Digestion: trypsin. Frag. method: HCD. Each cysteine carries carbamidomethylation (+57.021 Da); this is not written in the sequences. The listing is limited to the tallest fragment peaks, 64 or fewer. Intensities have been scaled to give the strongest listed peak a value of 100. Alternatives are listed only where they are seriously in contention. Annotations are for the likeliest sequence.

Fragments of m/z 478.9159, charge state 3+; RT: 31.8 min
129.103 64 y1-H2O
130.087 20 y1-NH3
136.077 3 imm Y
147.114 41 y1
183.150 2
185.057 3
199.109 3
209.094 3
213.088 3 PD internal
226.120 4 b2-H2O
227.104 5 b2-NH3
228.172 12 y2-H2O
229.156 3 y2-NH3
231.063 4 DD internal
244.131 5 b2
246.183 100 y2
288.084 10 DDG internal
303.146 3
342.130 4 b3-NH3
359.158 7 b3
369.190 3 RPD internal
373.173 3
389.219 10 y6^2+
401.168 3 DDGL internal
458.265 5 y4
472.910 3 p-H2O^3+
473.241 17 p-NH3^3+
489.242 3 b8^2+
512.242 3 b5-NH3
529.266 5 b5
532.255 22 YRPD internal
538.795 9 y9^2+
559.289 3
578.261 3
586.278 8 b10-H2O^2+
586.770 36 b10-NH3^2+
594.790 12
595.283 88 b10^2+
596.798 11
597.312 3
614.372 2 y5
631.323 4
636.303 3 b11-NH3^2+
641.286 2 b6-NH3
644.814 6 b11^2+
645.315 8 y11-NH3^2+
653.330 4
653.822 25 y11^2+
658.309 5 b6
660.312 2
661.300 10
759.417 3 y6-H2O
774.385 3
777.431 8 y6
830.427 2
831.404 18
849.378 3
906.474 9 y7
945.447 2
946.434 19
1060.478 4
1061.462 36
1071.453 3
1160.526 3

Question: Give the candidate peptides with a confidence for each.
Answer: KDDGLQ(+0.98)YRPDVK, 99%

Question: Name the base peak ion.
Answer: Peak m/z 246.183 -> y2: the last 2 residues (VK), charge 1+.